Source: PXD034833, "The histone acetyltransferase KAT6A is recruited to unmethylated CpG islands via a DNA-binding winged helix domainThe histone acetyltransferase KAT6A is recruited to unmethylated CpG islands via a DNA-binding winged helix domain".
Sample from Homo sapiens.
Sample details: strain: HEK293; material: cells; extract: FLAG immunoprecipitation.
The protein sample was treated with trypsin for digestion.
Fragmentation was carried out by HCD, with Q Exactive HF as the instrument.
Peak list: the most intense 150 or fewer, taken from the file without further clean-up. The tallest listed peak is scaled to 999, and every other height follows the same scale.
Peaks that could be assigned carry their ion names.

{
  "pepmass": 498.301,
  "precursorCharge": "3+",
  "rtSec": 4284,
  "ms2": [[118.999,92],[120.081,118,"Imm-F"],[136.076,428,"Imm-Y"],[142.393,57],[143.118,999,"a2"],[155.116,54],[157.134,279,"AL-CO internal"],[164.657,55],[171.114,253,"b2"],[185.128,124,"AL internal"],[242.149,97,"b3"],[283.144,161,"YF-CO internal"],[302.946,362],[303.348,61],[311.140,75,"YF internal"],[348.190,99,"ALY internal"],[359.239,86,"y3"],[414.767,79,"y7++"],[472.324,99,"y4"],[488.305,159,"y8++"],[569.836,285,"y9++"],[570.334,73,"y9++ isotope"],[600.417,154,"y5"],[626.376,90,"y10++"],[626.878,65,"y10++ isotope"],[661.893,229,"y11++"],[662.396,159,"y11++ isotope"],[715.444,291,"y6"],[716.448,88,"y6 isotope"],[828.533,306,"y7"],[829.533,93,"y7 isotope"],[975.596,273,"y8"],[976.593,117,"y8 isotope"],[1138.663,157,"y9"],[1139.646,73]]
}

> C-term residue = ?
R (arginine).

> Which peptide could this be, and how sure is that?
AVALYFIDKLALR
Estimated probability: 0.99

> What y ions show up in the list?
y3, y4, y5, y6, y7, y8, y9, y10 and y11.

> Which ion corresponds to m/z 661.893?
m/z 661.893, ion y11++, the last 11 residues (ALYFIDKLALR), charge 2+.

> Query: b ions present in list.
b2 and b3.